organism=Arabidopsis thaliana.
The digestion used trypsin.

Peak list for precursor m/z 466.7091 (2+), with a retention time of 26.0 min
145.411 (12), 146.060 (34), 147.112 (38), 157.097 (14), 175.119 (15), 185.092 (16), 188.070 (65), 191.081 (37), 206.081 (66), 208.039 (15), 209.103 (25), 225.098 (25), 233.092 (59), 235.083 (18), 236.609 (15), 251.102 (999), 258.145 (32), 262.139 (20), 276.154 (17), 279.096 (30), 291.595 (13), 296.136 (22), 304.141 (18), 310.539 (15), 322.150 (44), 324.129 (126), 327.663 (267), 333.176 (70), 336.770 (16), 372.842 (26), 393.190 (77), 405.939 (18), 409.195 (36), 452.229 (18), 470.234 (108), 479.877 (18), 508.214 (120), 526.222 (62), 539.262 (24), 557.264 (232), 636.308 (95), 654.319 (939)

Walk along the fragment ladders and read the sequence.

The precursor is at m/z 466.7091, its charge is 2+, and its neutral mass is 931.404 Da.

y series, read from the C-terminus, starting from water plus a proton (19.018):
y1 147.112: +128.094 = K
y2 262.139: +115.027 = D
y3 333.176: +71.037 = A
y4 470.234: +137.058 = H
y5 557.264: +87.030 = S
y6 654.319: +97.055 = P
Mass difference, last y ion to MH+: 278.09 = a gap, perhaps D + Y, or F + M, or M + M(+15.99)

Sequence with mass gaps: {278.09}PSHADK.

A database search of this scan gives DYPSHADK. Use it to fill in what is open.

- DY: calculated 278.090, observed 278.09
Total: 931.404 Da calculated, 931.404 Da from the precursor.

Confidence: confident, 99%
Labelled peaks:
147.11 y1
157.10 int PS-CO
185.09 int PS
209.10 int HA
225.10 int SH
251.10 a2
262.14 y2
279.10 b2
296.14 int SHA
304.14 int PSH-H2O
322.15 int PSH
324.13 int HAD
327.66 y6++
333.18 y3
393.19 int PSHA
409.20 y7++
470.23 y4
508.21 int PSHAD
557.26 y5
636.31 y6-H2O
654.32 y6